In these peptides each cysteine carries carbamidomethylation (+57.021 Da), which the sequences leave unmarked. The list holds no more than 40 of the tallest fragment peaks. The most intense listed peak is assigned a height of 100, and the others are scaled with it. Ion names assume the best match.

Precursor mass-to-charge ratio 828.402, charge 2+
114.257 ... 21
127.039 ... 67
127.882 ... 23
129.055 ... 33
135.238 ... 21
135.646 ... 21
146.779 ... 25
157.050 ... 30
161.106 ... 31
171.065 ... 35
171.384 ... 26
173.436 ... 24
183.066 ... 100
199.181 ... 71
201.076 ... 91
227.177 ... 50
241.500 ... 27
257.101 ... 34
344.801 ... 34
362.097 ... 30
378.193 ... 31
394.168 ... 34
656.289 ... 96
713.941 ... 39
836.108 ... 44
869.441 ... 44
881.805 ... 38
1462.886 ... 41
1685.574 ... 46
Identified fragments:
| m/z | ion |
|---|---|
| 199.181 | a2 |
| 227.177 | b2 |
| 378.193 | y4 |
| 656.289 | y6 |
Sequence: ILENGNM(+15.99)VIYDSSGK
ID confidence: 60%
Also possible: none close

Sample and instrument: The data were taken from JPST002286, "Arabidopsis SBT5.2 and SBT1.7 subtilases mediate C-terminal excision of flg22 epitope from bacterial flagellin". Recorded for this sample: organism: Arabidopsis thaliana; strain: Columbia; material: submerged culture medium; genotype: wild type; medium: B5 liquid medium with 1% sucrose; extract: Lys-C/trypsin digest. Proteins were subjected to digestion with trypsin. MS2 spectra: HCD, acquired on Q Exactive.